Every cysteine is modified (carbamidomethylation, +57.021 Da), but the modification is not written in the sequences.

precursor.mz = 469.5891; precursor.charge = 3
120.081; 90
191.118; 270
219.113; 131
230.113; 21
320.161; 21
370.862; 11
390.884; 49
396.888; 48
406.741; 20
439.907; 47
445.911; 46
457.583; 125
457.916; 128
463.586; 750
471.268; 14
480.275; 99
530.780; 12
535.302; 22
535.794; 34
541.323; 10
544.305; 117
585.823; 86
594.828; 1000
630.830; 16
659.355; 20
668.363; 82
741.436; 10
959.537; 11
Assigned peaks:
* 120.08 = Imm-F
* 191.12 = a2+
* 219.11 = b2+
* 230.11 = internal TQ
* 320.16 = b3+
* 396.89 = y10+++
* 406.74 = y7++
* 445.91 = y11+++
* 463.59 = parent-H2O+++
* 471.27 = y8-H2O++
* 480.28 = y8++
* 535.30 = y9-H2O++
* 535.79 = y9-NH3++
* 541.32 = y4+
* 544.31 = y9++
* 585.82 = y10-H2O++
* 594.83 = y10++
* 630.83 = b11++
* 659.36 = y11-H2O++
* 668.36 = y11++
* 741.44 = y6+
* 959.54 = y8+
Call: AFTQFASLTRHK
Chance of being right: 0.99
Mods: none | Formula: C64H99N19O17 | Calculated monoisotopic mass: 1405.7466 Da | Explained intensity: 89% | Backbone bonds with an ion: 8 of 11 | Residues whose order the peaks leave open: S7-L8, T9-H11

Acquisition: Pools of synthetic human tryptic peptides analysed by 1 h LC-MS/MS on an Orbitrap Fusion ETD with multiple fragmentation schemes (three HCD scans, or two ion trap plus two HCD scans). Sample conditions: run type: standard. MS/MS fragmentation: HCD. No biological sample was used; the peptides were synthesised.